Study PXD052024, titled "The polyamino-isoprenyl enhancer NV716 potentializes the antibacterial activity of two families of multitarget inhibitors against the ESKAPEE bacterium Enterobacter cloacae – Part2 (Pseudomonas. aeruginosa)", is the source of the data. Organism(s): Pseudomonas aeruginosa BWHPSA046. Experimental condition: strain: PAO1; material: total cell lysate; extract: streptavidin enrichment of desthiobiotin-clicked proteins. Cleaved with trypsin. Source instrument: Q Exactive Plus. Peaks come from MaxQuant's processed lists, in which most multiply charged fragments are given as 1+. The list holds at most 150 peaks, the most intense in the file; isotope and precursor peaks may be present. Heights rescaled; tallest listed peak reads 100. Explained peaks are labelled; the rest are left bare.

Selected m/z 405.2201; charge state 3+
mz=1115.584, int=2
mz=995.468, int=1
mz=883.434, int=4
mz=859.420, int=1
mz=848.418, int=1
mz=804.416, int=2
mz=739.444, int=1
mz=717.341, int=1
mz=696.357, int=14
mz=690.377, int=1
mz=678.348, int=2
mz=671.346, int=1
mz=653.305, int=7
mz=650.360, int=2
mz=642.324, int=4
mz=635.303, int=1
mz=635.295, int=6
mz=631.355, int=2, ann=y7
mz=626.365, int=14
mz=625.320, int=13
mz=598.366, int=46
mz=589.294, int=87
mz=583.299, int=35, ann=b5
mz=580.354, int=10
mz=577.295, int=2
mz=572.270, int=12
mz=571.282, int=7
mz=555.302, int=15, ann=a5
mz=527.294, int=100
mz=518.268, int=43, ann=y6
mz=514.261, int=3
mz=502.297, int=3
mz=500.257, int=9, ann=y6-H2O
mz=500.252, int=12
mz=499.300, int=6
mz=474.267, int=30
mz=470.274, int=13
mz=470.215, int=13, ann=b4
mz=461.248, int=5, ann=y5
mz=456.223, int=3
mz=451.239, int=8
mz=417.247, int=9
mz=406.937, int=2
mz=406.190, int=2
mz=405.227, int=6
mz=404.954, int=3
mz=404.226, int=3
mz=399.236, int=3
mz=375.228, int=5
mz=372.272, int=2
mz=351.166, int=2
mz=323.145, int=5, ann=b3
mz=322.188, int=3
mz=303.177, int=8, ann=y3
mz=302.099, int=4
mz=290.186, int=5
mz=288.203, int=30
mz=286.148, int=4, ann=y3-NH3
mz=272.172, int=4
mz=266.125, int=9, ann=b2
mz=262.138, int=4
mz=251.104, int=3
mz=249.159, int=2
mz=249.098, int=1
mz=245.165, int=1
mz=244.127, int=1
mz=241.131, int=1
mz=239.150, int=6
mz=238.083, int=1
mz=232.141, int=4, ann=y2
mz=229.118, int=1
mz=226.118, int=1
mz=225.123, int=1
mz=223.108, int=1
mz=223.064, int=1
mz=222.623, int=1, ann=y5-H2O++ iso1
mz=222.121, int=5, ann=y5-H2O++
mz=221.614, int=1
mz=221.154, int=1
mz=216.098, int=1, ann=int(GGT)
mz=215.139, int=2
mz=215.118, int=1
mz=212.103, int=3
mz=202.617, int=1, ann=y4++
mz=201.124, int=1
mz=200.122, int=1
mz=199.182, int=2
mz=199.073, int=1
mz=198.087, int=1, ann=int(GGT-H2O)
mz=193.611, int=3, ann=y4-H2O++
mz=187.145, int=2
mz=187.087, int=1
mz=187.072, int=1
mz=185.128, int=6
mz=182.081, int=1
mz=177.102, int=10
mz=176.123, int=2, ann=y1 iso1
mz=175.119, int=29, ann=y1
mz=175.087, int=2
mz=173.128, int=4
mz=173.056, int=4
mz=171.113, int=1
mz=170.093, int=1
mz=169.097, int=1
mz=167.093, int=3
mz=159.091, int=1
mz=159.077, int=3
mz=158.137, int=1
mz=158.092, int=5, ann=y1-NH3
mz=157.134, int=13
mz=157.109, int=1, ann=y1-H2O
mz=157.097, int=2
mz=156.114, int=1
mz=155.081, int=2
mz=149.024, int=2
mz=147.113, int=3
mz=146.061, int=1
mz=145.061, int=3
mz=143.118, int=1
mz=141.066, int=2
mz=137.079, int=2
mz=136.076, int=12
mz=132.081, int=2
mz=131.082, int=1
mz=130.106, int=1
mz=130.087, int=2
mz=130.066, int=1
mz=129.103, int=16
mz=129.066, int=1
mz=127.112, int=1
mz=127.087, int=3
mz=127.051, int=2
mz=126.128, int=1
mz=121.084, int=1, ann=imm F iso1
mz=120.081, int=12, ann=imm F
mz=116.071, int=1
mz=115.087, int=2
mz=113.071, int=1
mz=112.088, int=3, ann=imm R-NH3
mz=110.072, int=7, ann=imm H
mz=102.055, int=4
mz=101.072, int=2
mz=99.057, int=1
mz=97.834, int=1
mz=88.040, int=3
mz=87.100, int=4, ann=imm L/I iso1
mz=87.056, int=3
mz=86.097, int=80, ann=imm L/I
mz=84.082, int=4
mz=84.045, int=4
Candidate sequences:
1. AH(+57.02)GFLIGGTAGR (about even, 40%)
2. (+57.02)-AHGFLIGGTAGR (less likely, 30%)
The peaks do not settle the modification site.